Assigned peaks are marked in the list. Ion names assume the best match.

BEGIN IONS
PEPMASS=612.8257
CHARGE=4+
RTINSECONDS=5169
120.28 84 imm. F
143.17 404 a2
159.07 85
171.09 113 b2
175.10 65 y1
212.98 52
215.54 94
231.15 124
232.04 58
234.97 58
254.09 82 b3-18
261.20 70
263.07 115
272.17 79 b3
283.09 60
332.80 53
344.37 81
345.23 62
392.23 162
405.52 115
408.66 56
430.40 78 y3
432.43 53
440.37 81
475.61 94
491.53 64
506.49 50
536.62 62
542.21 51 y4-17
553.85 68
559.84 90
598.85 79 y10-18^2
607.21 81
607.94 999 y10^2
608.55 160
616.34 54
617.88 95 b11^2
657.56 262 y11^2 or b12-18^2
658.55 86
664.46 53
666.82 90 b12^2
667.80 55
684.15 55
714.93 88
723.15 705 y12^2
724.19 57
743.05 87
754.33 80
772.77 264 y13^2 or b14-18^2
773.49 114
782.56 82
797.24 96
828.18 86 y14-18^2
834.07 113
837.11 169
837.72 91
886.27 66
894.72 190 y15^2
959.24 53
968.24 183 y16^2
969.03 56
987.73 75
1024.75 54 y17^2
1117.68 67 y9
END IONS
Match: GLTELFDEVMVPTEKVTEVRR
Posterior probability: 99%
Next best: nothing close
Modified residues: none
Explained intensity: 53%
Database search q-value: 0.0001
Species: Methylorubrum extorquens

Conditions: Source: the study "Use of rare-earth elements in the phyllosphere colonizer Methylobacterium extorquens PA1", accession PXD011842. Organism(s): Methylorubrum extorquens PA1. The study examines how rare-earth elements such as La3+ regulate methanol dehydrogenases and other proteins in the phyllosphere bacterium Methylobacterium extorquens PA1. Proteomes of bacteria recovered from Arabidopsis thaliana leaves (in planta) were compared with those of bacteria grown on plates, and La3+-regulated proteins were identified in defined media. Experimental condition: strain: PA1; material: bacterial cells. The protease used was trypsin. Instrument and fragmentation method: Orbitrap Fusion, HCD. Fragments were measured at unit resolution, so match them within 0.5 m/z.